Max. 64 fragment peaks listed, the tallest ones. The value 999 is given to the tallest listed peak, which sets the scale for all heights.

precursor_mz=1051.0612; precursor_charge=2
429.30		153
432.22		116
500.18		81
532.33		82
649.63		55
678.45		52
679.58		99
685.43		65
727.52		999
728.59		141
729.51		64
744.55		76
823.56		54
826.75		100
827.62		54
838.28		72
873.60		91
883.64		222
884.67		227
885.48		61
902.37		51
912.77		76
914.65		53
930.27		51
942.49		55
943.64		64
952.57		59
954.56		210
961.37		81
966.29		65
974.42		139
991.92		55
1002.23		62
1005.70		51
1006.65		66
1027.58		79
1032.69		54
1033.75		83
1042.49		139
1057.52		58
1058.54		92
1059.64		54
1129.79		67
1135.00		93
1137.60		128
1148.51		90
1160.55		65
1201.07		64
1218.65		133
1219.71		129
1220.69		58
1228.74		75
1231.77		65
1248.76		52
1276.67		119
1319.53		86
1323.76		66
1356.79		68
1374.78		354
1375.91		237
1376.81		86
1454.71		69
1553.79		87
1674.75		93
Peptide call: VLSSMAAVMADAAGVPVVTVGR - 0.90
Modified residues: none
Chemical formula: C90H157N25O28S2
Precursor mass error: +0.3 ppm
Backbone bonds with an ion: 5 of 21
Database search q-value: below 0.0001
Neutral mass: 2100.108 Da
Order not fixed by the main ion series: V1-A12, P16-V18, T19-R22
Marked peaks: y4 at 432.22, b5-H2O at 500.18, y7 at 727.52, y7 isotope at 728.59, y8 at 826.75, y8 isotope at 827.62, y9 at 883.64, b10-H2O at 943.64, y10 at 954.56, b11-H2O at 1058.54, b11-H2O isotope at 1059.64, b13 at 1218.65, b13 isotope at 1219.71, b15-H2O at 1356.79, b15 at 1374.78, b15 isotope at 1375.91

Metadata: The origin of the sample is Cutibacterium granulosum DSM 20700. Peptides were generated by digestion with trypsin. Spectra were acquired by CID fragmentation; the instrument was Orbitrap Fusion Lumos. MS2 resolution: low (0.5 m/z tolerance).